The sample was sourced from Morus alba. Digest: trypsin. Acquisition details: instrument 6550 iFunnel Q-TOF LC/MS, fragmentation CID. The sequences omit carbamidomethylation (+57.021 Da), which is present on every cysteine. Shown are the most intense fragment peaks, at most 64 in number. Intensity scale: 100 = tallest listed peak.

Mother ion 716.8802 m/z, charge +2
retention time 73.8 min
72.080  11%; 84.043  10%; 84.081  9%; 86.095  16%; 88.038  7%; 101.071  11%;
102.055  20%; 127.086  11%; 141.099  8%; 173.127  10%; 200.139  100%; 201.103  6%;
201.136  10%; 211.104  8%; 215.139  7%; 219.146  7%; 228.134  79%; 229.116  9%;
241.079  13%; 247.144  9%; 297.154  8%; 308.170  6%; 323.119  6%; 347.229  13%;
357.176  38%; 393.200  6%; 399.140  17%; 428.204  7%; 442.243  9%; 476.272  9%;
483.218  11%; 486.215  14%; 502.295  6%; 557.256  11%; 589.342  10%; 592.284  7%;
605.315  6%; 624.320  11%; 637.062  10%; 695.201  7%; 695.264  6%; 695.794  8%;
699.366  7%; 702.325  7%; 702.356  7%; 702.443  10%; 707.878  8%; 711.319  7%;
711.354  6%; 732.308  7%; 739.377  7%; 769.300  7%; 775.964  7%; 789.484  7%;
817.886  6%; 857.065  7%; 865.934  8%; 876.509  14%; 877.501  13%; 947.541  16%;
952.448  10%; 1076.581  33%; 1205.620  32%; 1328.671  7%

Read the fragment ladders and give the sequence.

Precursor at m/z 716.8802 and 2+, hence neutral mass 1431.746 Da.

From a start of water plus a proton (19.018), the y ions read from the C-terminal end:
y ion 347.229: +328.211 = a gap (residues unknown)
y ion 476.272: +129.043 = E
y ion 702.443: +226.171 = tentatively L/I + L/I
y ion 876.509: +174.066 = tentatively S + S
y ion 947.541: +71.032 = A
y ion 1076.581: +129.040 = E
y ion 1205.620: +129.039 = E
Whole peptide (MH+) minus the last y ion: 227.13 = tentatively A + R, or L/I + N, or Q + V, order unknown

b ladder from the N-terminus, baseline proton = 1.007:
b2 228.134: +227.127 = tentatively A + R, or L/I + N, or Q + V, order unknown
b3 357.176: +129.042 = E
b4 486.215: +129.039 = E
b5 557.256: +71.041 = A

That gives {227.127}EEA{174.066}{226.171}E{328.211}; these steps do not settle the rest.

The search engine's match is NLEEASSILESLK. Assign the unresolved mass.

The gap of 227.127 is NL, calculated 227.127.
The gap of 174.066 is SS, calculated 174.064.
The gap of 226.171 is IL, calculated 226.168.
The gap of 328.211 is SLK, calculated 328.211.
Peptide mass: 1431.746 Da (calculated).

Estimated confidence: 99%
Peak annotations: Imm-E-H2O 84.043; Imm-K-NH3 84.081; Imm-L/I 86.095; Imm-E 102.055; a2 200.139; b2-NH3 211.104; b2 228.134; y3 347.229; b3 357.176; y4 476.272; b4 486.215; b5 557.256; y6 702.443; precursor-H2O^2 707.878; y8 876.509; y9 947.541; y10 1076.581; y11 1205.620